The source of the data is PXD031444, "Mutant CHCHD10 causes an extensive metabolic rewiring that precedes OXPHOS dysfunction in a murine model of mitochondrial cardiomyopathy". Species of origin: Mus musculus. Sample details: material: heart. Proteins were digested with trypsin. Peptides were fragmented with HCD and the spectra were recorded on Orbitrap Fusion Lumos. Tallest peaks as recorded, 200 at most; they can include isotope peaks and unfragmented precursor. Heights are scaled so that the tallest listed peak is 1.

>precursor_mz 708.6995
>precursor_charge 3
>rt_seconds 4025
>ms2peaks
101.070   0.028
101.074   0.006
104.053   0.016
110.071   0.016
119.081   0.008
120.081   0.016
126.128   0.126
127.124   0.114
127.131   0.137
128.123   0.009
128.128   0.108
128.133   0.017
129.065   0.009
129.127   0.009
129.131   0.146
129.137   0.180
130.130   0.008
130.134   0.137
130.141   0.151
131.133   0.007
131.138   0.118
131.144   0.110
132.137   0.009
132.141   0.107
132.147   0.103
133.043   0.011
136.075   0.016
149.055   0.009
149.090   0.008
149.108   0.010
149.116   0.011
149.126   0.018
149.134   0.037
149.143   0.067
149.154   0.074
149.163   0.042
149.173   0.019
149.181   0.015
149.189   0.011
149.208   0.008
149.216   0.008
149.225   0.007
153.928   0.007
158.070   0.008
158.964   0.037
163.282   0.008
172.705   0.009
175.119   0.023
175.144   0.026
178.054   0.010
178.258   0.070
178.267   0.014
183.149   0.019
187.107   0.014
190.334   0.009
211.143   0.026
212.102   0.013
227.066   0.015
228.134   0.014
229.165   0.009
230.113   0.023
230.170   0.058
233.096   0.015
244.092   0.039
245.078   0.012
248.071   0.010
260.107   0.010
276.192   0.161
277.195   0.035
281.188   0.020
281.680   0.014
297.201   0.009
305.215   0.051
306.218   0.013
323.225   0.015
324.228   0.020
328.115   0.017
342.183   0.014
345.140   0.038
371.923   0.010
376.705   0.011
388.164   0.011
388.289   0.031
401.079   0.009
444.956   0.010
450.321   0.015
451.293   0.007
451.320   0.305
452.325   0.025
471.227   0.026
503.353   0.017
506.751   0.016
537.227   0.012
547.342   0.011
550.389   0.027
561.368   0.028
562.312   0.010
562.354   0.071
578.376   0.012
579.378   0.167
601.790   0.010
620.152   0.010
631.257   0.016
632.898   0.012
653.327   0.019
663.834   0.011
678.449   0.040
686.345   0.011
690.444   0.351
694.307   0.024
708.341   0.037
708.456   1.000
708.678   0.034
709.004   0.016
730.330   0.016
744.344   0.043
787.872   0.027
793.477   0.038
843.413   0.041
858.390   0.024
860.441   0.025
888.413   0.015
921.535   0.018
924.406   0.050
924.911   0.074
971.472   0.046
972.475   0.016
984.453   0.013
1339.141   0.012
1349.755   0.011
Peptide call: LPLMEC(+57.02)VQMTQDVQK(+304.21)
Conf.: 99%
Mods: carbamidomethylation on C6 and a TMTpro tag on K15
Theoretical neutral mass: 2123.0750 Da
Cleavages seen: 10 of 14
Organism: Mus musculus
Neutral mass: 2123.077 Da
Order not shown by the fragments: L1-P2, M4-C6, M9-T10
Fragment annotation:
mz,ion
101.070,imm Q
104.053,imm M
126.128,reporter
127.124,reporter
127.131,reporter
128.123,reporter
128.128,reporter
128.133,reporter
129.127,reporter
129.131,reporter
129.137,reporter
130.130,reporter
130.134,reporter
130.141,reporter
131.133,reporter
131.138,reporter
131.144,reporter
132.137,reporter
132.141,reporter
132.147,reporter
133.043,imm C(cam)
183.149,a2
211.143,b2
281.680,y2-NH3²⁺
305.215,intact tag
306.218,intact tag+i
324.228,b3
342.183,internal PLM
345.140,internal TQD
388.164,internal C(+57.02)VQ
451.320,y1
452.325,y1+i
471.227,internal PLME
561.368,y2-H2O
562.354,y2-NH3
579.378,y2
631.257,internal PLMEC(+57.02)
678.449,y3
730.330,internal PLMEC(+57.02)V
744.344,b6
793.477,y4
843.413,b7
921.535,y5
971.472,b8
972.475,b8+i